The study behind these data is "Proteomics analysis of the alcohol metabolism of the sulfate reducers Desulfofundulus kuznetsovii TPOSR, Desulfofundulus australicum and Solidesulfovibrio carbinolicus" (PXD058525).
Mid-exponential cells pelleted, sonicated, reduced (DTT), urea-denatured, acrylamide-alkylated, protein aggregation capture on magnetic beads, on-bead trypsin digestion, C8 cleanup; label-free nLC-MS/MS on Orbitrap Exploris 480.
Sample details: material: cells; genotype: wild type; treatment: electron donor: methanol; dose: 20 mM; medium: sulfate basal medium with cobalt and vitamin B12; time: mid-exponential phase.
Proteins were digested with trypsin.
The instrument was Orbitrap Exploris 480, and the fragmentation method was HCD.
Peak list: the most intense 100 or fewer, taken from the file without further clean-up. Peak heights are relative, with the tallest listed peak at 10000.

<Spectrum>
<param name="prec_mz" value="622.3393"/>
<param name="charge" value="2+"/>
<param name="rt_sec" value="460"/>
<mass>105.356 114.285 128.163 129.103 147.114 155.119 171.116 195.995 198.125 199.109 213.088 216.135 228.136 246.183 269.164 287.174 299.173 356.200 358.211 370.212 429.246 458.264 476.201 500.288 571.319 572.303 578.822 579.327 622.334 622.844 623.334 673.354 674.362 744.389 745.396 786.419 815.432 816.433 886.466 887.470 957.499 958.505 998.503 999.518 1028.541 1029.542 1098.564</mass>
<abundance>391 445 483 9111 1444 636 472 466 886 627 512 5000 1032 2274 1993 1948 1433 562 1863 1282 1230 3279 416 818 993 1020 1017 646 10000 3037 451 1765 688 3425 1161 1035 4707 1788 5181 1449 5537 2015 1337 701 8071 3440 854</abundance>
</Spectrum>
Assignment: SKAAAAATNPDVK
Posterior probability: 0.99
Error: +5.8 ppm
Backbone bonds with an ion: 11 of 12
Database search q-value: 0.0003
Source protein: Rubrerythrin (C3Y92_00590, A0A4P6HGD8)
Precursor neutral mass: 1242.664 Da
Interpreted peaks: {"622.334": "precursor(2+)", "129.103": "y1-H2O", "1028.541": "y11", "957.499": "y10", "886.466": "y9", "216.135": "b2", "815.432": "y8", "1029.542": "y11 isotope", "744.389": "y7", "458.264": "y4", "246.183": "y2", "958.505": "y10 isotope", "269.164": "b3-H2O", "287.174": "b3", "358.211": "b4", "816.433": "y8 isotope", "673.354": "y6", "887.470": "y9 isotope", "147.114": "y1", "998.503": "b11", "429.246": "b5", "745.396": "y7 isotope", "786.419": "b9", "572.303": "y5", "578.822": "y12(2+)", "571.319": "b7", "198.125": "b2-H2O", "500.288": "b6", "674.362": "y6 isotope", "579.327": "y12(2+) isotope", "199.109": "b2-NH3", "213.088": "internal PD"}